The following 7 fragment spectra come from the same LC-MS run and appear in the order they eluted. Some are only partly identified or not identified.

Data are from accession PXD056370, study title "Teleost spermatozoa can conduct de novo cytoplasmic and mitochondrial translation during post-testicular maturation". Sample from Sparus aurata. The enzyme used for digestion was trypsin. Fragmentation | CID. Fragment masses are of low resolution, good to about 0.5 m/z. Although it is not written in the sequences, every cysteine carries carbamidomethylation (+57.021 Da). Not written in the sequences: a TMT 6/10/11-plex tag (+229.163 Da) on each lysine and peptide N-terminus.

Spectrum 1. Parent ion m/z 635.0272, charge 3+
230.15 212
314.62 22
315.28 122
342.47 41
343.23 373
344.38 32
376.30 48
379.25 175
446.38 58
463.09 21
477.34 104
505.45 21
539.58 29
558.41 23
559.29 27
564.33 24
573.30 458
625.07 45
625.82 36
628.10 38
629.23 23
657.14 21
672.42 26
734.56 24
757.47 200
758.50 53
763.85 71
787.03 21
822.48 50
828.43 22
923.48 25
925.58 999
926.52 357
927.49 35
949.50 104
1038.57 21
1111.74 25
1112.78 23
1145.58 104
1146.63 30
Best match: LEYEGQPVPANVK at M+1, probability 0.55
Peak assignments: {"b(8)++": 573.30, "b(1)": 343.23, "y(5)": 757.47, "y(5)++": 379.25, "a(1)": 315.28, "b(8)": 1145.58, "y(7)++": 477.34, "b(6)": 949.50, "b(12)++": 763.85, "y(5) isotope": 758.50, "y(1)": 376.30, "b(8) isotope": 1146.63, "b(8)-H2O++": 564.33}

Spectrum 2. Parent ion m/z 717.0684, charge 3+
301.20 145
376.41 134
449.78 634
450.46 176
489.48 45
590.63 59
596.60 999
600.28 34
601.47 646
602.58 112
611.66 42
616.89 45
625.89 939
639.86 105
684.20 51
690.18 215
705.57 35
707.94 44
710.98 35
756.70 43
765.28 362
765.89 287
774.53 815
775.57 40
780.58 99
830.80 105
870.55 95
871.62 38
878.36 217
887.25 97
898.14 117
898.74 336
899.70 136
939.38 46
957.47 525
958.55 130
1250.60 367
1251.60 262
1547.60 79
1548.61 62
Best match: YAGEGYSPPVPSLPQK at M+1, probability 0.80
Peak assignments: {"y(9)++": 596.60, "b(10)++": 625.89, "b(13)++": 774.53, "y(3)": 601.47, "y(6)++": 449.78, "b(7)": 957.47, "b(10)": 1250.60, "b(13)-H2O++": 765.28, "y(6)": 898.74, "b(10) isotope": 1251.60, "y(15)++ or b(15)-H2O++": 878.36, "y(3)++": 301.20, "y(6) isotope": 899.70, "y(1)": 376.41, "b(7) isotope": 958.55, "y(3) isotope": 602.58, "y(10)++": 639.86, "b(15)++": 887.25, "b(6)": 870.55, "b(7)-H2O": 939.38, "b(10)-H2O++": 616.89, "b(6) isotope": 871.62, "p-H2O+++": 710.98}

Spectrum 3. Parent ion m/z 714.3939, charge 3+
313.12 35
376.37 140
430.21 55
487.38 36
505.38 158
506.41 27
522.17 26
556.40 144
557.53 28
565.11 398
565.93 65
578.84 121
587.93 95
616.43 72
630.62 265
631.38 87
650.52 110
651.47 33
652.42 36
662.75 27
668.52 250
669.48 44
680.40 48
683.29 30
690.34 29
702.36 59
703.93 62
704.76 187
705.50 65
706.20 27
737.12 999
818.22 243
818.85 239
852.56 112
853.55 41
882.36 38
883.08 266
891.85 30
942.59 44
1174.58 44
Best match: TVPQSSITMGQLYEK at M+1, probability 0.90
Peak assignments: {"b(12)++": 737.12, "b(14)++": 883.08, "y(3)": 668.52, "b(13)++": 818.85, "y(2)": 505.38, "y(1)": 376.37, "b(9)-H2O++": 578.84, "y(3)-H2O": 650.52, "b(9)++": 587.93, "b(10)++": 616.43, "b(2)": 430.21, "b(11)++": 680.40, "b(9)": 1174.58, "y(3) isotope": 669.48, "b(7)": 942.59, "y(2)-H2O": 487.38, "y(2) isotope": 506.41}

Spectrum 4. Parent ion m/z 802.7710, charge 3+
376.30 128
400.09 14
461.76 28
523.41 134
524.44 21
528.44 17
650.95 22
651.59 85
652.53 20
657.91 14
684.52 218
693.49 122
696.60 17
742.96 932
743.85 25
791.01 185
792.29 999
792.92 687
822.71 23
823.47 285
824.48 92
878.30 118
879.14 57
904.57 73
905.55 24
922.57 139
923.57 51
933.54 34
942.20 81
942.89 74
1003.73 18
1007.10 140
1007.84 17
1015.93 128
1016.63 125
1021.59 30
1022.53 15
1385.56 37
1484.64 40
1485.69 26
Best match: IGQPAPDFSATAVVN[+0.9840]GQFK, probability 0.75; alternatively IGQPAPDFSATAVVNGQ[+0.9840]FK, probability 0.10
Same sequence; the site is what is uncertain.
Peak assignments (first sequence): {"b(14)++": 792.29, "b(13)++": 742.96, "y(5)": 823.47, "b(12)-H2O++": 684.52, "b(18)-H2O++": 1007.10, "y(6)": 922.57, "y(2)": 523.41, "y(1)": 376.30, "b(18)++": 1015.93, "b(12)++": 693.49, "b(16)++": 878.30, "y(5) isotope": 824.48, "y(3)": 651.59, "y(6)-H2O": 904.57, "y(6) isotope": 923.57, "b(17)-H2O++": 933.54, "y(7)": 1021.59, "y(6)++": 461.76, "y(2) isotope": 524.44, "y(3) isotope": 652.53, "b(3)": 528.44, "y(7) isotope": 1022.53}

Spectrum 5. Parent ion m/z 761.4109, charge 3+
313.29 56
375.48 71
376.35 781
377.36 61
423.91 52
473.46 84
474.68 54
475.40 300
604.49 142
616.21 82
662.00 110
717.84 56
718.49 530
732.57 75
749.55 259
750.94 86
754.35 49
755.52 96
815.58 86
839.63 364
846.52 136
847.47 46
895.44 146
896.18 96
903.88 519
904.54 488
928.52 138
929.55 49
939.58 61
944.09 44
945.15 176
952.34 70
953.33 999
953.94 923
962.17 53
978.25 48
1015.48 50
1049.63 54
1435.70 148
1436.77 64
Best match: ESQLQLSCFINQEVK at M+1, probability 0.99
Peak assignments: {"b(14)++": 953.94, "y(1)": 376.35, "b(10)++": 718.49, "b(13)++": 903.88, "b(12)++": 839.63, "y(2)": 475.40, "b(10)": 1435.70, "b(13)-H2O++ or b(13)-NH3++": 895.44, "y(3)": 604.49, "b(6)": 928.52, "y(5)": 846.52, "b(9)++": 662.00, "p-H2O+++": 755.52, "b(5)": 815.58, "y(4)": 732.57, "b(10) isotope": 1436.77, "y(1) isotope": 377.36, "y(14)++": 962.17, "y(5)++": 423.91, "b(7)": 1015.48, "b(6) isotope": 929.55, "y(5) isotope": 847.47}

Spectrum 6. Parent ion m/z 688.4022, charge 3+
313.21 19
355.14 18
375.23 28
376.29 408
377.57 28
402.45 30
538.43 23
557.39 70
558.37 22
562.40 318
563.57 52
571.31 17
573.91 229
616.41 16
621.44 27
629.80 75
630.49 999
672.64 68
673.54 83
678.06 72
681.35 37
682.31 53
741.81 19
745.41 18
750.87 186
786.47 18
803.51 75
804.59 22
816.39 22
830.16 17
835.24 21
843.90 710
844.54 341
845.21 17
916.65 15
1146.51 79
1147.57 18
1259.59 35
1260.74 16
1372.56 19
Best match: TLISTSADGAILQWK at M+1, probability 0.99
Peak assignments: {"b(11)++": 630.49, "b(14)++": 843.90, "y(1)": 376.29, "y(2)": 562.40, "b(10)++": 573.91, "b(13)++": 750.87, "y(3)-NH3": 673.54, "b(10)": 1146.51, "y(4)": 803.51, "b(12)-H2O++": 678.06, "b(3)": 557.39, "p-H2O+++": 682.31, "y(2) isotope": 563.57, "b(11)": 1259.59, "y(4)++": 402.45, "b(11)-H2O++": 621.44, "b(9)++": 538.43, "y(4) isotope": 804.59, "b(3) isotope": 558.37, "b(10) isotope": 1147.57, "b(11) isotope": 1260.74}

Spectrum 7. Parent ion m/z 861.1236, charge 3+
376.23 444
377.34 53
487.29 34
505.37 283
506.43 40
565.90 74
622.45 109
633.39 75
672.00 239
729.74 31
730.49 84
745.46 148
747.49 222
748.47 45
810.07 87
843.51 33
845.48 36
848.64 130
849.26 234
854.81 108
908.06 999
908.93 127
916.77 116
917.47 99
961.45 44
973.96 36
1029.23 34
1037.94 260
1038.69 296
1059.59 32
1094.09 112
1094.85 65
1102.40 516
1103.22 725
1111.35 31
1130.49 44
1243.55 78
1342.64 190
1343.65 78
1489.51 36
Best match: AEDNADTLALVFETLNQEK at M+2, probability 0.99
Peak assignments: {"b(15)-H2O++": 908.06, "b(18)++": 1102.40, "y(1)": 376.23, "y(2)": 505.37, "b(17)++": 1037.94, "b(11)++": 672.00, "y(4)": 747.49, "b(11)": 1342.64, "b(12)++": 745.46, "b(10)++": 622.45, "p-H2O+++": 854.81, "b(15)++": 917.47, "b(13)++": 810.07, "b(5) or y(4)-NH3": 730.49, "b(11) isotope": 1343.65, "b(10)": 1243.55, "y(3)": 633.39, "b(9)++": 565.90, "y(1) isotope": 377.34, "y(4) isotope": 748.47, "b(9)": 1130.49, "y(2) isotope": 506.43, "b(6)": 845.48, "b(16)++": 973.96, "y(2)-H2O": 487.29, "b(17)-H2O++": 1029.23, "y(5)-NH3": 843.51, "b(8)": 1059.59}